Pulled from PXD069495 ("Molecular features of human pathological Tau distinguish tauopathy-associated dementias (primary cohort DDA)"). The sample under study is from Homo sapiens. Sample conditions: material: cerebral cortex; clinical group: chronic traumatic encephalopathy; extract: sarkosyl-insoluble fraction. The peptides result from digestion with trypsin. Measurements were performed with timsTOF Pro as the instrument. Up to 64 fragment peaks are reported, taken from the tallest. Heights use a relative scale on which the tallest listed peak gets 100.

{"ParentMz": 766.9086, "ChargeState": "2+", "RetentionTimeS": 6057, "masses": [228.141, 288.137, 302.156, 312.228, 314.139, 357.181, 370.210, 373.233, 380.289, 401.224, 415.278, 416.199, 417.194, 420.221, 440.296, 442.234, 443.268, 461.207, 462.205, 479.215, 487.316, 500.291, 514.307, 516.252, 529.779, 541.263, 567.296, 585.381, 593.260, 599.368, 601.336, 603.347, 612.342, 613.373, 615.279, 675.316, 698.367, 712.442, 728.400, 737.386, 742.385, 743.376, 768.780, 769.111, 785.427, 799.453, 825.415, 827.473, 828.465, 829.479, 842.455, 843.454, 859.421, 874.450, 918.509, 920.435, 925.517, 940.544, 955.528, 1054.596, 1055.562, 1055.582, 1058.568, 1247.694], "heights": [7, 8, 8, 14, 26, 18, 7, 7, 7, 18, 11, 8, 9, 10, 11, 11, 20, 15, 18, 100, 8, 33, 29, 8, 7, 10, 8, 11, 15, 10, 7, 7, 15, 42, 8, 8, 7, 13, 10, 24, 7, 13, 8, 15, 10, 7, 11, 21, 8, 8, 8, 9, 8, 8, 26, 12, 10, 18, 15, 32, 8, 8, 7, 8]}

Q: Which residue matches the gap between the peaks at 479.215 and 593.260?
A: A difference of 114.045 is observed; it matches asparagine (N), residue mass 114.043.

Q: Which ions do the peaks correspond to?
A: y4 = 479.215, b6 = 613.373, b5 = 500.291, b10 = 1054.596, b8 = 827.473, b4 = 443.268, int LVMG = 401.224, y4-H2O = 461.207, y5 = 593.260, b3 = 312.228, b7 = 712.442, y8 = 920.435, a6 = 585.381, int VMG = 288.137

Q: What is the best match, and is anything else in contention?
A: VLVMGIVDLNPESF - 99%